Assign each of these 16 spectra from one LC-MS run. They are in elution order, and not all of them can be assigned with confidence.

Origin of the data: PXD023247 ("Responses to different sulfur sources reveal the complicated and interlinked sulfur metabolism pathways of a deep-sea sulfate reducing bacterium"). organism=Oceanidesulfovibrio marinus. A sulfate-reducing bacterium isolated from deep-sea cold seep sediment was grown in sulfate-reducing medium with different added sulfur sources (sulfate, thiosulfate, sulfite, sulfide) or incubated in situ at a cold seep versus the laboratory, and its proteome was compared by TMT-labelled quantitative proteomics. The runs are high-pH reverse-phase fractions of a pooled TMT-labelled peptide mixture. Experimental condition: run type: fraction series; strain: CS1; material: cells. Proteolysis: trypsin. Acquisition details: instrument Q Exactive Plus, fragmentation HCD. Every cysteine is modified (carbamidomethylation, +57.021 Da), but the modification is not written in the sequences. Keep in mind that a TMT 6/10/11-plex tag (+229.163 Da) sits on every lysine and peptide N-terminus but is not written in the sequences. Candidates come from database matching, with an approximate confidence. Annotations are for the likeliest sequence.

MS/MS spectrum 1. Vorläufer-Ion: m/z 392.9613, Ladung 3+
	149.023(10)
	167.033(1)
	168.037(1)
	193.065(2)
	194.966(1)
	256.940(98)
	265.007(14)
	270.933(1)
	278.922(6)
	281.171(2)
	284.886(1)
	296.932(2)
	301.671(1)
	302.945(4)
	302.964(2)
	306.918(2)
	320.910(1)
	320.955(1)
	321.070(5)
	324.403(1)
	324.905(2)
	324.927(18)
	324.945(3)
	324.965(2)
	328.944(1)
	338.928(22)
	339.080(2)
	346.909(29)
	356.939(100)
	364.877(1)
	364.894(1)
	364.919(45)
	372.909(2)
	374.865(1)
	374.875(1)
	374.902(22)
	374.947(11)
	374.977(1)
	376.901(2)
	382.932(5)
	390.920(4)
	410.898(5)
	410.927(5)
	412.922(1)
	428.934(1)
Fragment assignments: none made
Possible peptides: no reliable match

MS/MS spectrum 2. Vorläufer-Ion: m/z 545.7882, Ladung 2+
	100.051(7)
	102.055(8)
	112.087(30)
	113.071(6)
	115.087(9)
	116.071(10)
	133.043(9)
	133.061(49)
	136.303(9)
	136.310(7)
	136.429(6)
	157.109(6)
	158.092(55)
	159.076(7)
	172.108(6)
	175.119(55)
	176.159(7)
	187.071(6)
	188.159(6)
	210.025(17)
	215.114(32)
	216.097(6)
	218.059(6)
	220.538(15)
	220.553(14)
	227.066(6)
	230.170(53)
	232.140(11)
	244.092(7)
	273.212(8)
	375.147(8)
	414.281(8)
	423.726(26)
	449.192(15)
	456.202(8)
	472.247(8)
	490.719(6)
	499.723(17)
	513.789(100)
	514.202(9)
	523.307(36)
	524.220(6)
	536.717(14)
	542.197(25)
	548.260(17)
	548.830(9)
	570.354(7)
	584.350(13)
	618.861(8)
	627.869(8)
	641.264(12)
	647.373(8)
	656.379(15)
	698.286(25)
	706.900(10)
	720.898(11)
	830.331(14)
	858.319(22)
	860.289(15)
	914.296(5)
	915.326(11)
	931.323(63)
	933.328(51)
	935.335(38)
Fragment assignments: none made
Possible peptides: no confident match

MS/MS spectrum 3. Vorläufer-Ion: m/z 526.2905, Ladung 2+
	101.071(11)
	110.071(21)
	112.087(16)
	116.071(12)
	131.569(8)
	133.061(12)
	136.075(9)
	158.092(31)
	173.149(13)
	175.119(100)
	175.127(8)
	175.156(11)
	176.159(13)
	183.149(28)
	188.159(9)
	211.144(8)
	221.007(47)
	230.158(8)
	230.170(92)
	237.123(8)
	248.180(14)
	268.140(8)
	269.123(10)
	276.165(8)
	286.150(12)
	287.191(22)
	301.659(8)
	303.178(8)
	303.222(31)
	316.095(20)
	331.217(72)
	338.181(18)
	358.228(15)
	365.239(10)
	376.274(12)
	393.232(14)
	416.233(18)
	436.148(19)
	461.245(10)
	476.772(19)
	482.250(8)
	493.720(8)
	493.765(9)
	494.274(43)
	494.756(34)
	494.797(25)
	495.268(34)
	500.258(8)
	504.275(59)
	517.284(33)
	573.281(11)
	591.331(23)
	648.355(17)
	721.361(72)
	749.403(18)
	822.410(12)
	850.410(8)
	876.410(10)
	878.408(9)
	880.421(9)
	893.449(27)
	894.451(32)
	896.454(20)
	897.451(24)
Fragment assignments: 175.12 -> y1, 303.18 -> y2, 461.25 -> y4, 721.36 -> y6, 331.22 -> b1, 591.33 -> b3, 648.36 -> b4, 749.40 -> b5, 158.09 -> y1-NH3, 286.15 -> y2-NH3, 303.22 -> a1, 517.28 -> precursor-H2O^2, 101.07 -> imm(Q), 112.09 -> imm(R-NH3), 136.08 -> imm(Y), 230.17 -> cleaved tag
Possible peptides:
* TPYGTQR (toss-up, 60%)
* something unlisted (toss-up, 40%)

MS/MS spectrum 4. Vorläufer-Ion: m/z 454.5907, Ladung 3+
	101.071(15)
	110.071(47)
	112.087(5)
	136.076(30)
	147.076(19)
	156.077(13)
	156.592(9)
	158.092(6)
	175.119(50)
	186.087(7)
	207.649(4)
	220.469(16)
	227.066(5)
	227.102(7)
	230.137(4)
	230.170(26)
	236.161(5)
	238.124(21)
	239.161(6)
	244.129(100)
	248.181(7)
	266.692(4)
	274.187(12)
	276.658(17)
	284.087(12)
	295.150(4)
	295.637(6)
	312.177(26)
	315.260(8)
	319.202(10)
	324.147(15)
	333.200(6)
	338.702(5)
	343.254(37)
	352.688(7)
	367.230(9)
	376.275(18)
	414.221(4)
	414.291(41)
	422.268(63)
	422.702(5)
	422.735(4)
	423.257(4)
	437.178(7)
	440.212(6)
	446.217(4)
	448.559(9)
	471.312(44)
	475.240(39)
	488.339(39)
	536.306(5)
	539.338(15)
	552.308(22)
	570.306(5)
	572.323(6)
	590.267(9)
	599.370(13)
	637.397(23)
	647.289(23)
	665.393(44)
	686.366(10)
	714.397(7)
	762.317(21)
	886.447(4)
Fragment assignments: 376.28 -> y1, 539.34 -> y2, 338.70 -> y3^2, 572.32 -> b4, 686.37 -> b5, 110.07 -> imm(H), 136.08 -> imm(Y), 230.17 -> cleaved tag
Possible peptides:
* AAEANHYK (toss-up, 40%)
* something unlisted (toss-up, 60%)
Likely co-fragmented peptide: IAGQDGDYHR/3 at m/z 454.23, with 175.12 -> y1, 312.18 -> y2, 414.29 -> b2, 471.31 -> b3, 475.24 -> y3, 590.27 -> y4, 599.37 -> b4, 647.29 -> y5, 714.40 -> b5, 762.32 -> y6, 886.45 -> b7

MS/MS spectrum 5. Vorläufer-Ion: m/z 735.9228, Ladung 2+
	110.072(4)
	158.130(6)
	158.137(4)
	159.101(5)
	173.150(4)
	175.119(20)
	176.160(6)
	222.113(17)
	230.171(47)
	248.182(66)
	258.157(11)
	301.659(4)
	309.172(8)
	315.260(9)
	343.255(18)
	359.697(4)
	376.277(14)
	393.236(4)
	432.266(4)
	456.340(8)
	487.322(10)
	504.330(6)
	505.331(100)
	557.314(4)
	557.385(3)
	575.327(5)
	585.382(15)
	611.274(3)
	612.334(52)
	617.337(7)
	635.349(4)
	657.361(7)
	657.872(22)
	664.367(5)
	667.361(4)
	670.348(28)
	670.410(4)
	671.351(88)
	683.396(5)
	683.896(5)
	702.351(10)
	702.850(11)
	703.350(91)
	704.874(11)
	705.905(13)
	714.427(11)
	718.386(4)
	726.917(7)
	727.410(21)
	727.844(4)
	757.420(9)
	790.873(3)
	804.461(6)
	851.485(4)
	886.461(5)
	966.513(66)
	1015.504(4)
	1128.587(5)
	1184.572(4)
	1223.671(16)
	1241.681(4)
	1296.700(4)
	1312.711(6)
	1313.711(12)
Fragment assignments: none made
Possible peptides: not identified

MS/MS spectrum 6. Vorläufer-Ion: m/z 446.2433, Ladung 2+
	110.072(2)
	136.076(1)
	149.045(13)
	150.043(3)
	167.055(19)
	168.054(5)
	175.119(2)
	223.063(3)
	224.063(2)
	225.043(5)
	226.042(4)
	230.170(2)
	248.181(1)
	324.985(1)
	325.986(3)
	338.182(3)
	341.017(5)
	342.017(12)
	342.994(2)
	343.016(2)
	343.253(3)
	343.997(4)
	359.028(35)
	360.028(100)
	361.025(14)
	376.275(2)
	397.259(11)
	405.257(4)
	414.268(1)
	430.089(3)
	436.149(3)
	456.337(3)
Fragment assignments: none made
Possible peptides: unidentified

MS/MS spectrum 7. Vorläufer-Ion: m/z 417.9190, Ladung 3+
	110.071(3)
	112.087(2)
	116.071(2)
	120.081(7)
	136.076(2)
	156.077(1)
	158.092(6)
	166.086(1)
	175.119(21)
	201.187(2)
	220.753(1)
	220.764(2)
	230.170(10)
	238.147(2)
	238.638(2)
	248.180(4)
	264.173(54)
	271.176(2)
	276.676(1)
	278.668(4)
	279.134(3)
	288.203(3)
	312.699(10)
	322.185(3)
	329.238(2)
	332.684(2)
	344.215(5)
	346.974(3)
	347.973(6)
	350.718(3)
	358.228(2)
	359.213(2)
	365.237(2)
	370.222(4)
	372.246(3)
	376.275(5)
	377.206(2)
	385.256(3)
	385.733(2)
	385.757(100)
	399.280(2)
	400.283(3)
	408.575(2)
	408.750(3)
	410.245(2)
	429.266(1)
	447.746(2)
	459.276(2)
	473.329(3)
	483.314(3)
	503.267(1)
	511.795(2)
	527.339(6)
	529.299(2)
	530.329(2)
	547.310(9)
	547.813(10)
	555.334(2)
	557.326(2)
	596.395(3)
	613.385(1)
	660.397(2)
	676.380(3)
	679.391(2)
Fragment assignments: none made
Possible peptides: no reliable match

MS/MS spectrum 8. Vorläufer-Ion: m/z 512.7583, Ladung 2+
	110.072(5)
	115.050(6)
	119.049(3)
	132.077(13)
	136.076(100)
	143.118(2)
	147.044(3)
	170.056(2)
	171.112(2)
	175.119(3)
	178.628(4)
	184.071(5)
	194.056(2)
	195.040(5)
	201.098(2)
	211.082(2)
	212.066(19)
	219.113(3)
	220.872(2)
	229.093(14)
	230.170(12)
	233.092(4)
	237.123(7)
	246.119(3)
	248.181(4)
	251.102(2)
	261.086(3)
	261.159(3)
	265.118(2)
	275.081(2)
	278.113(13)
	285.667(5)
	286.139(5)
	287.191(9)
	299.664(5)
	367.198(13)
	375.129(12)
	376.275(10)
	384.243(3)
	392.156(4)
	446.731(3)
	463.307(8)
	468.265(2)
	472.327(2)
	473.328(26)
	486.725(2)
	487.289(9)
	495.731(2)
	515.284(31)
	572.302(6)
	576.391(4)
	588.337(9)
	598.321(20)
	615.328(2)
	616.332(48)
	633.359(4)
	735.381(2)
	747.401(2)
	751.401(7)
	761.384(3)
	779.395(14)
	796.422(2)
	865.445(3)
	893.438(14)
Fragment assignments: none made
Possible peptides: unknown

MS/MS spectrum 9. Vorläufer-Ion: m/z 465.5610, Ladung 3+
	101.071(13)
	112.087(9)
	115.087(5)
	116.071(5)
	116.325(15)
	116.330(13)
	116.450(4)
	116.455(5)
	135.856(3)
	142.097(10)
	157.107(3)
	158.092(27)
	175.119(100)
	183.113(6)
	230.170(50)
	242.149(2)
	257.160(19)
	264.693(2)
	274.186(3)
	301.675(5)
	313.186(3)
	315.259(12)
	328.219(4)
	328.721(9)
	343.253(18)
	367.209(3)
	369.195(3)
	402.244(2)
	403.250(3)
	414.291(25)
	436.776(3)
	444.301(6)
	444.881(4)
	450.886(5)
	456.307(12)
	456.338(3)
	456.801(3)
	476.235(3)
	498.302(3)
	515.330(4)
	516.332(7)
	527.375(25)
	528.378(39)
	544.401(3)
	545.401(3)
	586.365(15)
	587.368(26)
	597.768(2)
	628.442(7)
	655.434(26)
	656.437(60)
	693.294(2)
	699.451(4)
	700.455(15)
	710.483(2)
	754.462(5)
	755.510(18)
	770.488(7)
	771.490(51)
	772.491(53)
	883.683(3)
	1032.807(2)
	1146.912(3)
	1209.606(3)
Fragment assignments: none made
Possible peptides: none found

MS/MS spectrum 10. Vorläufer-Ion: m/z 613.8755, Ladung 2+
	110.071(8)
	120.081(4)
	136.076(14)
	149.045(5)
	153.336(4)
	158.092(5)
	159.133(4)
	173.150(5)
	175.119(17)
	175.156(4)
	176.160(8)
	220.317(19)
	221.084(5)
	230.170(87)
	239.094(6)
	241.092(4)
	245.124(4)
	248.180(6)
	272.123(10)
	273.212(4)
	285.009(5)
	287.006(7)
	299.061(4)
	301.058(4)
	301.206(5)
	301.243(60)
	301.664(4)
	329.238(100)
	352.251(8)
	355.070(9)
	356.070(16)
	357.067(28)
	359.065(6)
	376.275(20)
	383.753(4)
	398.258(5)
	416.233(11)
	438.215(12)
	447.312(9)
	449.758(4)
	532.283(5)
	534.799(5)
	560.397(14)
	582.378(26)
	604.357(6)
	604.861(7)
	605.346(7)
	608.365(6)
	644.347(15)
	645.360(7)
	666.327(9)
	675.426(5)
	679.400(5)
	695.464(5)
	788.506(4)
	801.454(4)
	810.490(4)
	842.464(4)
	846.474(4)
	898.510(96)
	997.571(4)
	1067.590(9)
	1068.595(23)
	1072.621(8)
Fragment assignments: 175.12 -> y1, 532.28 -> y6, 801.45 -> y9, 898.51 -> y10, 449.76 -> y10^2, 329.24 -> b1, 582.38 -> b4, 695.46 -> b5, 158.09 -> y1-NH3, 245.12 -> y2-NH3, 301.24 -> a1, 230.17 -> cleaved tag
Possible peptides:
* VPGVLAAGASR (likely, 80%)
* something unlisted (long shot, 20%)

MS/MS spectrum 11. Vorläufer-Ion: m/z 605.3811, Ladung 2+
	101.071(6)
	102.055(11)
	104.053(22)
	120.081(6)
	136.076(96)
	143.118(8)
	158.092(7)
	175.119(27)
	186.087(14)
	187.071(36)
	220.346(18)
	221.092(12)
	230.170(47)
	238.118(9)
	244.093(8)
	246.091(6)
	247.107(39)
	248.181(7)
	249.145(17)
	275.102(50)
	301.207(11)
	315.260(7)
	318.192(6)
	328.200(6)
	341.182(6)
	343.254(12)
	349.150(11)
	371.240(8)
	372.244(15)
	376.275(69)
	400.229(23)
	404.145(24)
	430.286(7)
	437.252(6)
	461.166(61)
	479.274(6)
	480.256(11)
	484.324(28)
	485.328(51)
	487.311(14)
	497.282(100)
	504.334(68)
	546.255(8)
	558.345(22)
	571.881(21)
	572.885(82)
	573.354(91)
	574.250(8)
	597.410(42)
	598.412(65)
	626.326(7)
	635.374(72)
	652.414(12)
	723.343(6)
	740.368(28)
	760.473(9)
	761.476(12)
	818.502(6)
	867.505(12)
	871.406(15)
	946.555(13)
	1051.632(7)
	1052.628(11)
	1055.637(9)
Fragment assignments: 175.12 -> y1, 652.41 -> y6, 867.51 -> y8, 343.25 -> b1, 430.29 -> b2, 558.35 -> b3, 158.09 -> y1-NH3, 328.20 -> y3-NH3, 315.26 -> a1, 101.07 -> imm(Q), 230.17 -> cleaved tag
Possible peptides:
* LSQPPLGLR (toss-up, 45%)
* something unlisted (toss-up, 55%)
Likely co-fragmented peptide: AALIYGQMNEPPGAR/3 at m/z 606.33, with 372.24 -> b2, 400.23 -> y4, 485.33 -> b3, 497.28 -> y5, 598.41 -> b4, 626.33 -> y6, 740.37 -> y7, 761.48 -> b5, 818.50 -> b6, 871.41 -> y8, 946.56 -> b7

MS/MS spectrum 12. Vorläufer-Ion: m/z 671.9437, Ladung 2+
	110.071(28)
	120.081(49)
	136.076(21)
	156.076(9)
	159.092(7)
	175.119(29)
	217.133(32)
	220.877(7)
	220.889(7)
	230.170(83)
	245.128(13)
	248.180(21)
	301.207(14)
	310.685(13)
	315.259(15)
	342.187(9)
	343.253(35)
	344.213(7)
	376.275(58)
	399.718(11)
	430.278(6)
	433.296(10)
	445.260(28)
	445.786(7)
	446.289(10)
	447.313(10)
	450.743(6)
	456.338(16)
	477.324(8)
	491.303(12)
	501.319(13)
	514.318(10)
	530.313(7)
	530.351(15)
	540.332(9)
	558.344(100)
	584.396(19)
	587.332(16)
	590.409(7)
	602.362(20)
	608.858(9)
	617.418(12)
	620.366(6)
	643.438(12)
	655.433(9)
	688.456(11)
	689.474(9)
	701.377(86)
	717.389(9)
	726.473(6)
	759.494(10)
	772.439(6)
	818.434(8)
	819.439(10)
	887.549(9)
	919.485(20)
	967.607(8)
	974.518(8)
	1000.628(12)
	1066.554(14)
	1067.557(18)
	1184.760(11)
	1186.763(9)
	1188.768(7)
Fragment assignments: none made
Possible peptides: no confident match

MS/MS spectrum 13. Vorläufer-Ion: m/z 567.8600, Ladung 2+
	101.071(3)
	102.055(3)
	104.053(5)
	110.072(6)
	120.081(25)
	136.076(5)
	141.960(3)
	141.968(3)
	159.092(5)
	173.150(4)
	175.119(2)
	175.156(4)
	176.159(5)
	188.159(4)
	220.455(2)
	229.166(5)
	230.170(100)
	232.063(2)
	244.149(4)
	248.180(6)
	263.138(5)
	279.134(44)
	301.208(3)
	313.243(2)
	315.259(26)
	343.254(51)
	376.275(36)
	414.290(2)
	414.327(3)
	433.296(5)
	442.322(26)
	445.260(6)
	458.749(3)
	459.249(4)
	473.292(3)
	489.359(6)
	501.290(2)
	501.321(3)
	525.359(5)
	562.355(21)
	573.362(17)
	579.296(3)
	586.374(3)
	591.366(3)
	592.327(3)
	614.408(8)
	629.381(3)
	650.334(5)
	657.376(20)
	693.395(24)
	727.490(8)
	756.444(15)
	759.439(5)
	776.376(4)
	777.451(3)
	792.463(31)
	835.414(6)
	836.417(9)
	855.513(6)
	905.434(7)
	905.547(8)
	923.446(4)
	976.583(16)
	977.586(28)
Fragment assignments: none made
Possible peptides: not identified

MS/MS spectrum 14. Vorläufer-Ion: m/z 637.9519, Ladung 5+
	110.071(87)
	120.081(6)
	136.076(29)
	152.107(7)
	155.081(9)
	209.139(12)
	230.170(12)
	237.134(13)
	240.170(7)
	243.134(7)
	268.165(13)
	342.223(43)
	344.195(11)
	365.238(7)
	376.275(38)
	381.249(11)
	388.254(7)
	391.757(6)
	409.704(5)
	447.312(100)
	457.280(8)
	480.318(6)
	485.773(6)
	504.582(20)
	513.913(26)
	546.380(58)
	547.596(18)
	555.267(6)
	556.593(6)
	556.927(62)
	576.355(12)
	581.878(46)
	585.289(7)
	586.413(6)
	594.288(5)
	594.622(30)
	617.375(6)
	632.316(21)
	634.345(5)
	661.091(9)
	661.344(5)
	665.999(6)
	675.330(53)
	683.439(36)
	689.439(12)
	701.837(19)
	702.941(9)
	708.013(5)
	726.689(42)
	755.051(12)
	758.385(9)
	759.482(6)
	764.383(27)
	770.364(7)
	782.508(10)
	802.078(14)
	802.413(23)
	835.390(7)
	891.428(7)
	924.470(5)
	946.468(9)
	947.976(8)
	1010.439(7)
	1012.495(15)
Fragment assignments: none made
Possible peptides: no reliable match

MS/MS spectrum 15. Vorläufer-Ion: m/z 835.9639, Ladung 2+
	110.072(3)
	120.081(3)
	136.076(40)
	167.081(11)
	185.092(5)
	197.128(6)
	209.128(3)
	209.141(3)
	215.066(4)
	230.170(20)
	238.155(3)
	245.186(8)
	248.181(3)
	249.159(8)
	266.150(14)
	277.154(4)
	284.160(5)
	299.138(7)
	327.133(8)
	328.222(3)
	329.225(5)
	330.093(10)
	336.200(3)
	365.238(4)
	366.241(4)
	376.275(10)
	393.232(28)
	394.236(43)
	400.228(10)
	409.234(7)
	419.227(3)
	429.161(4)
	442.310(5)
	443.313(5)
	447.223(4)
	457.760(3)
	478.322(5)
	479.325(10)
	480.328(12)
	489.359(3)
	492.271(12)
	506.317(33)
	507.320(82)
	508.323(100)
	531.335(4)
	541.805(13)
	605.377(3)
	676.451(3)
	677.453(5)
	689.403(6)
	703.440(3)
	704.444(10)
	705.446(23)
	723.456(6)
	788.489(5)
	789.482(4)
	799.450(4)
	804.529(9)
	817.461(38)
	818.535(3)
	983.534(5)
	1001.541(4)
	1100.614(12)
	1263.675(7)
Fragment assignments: 245.19 -> y2, 531.34 -> b3, 689.40 -> b5, 817.46 -> b6, 1001.54 -> b8, 1100.61 -> b9, 1263.68 -> b10, 799.45 -> b6-H2O, 983.53 -> b8-H2O, 136.08 -> imm(Y), 230.17 -> cleaved tag
Possible peptides:
* TSLGTQPSVYYII (very likely, 90%)

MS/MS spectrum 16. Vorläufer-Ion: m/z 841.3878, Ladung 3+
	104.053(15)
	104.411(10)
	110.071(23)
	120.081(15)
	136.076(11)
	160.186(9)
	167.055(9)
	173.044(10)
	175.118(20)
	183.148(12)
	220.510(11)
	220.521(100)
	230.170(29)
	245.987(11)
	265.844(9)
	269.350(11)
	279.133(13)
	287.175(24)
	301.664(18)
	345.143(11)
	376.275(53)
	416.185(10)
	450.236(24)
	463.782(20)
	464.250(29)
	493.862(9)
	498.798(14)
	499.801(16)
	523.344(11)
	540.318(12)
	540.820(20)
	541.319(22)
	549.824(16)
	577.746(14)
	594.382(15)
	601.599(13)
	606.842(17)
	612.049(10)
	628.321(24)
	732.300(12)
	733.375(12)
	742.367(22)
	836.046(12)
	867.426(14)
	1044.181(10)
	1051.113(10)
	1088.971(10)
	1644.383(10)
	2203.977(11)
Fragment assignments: none made
Possible peptides: none found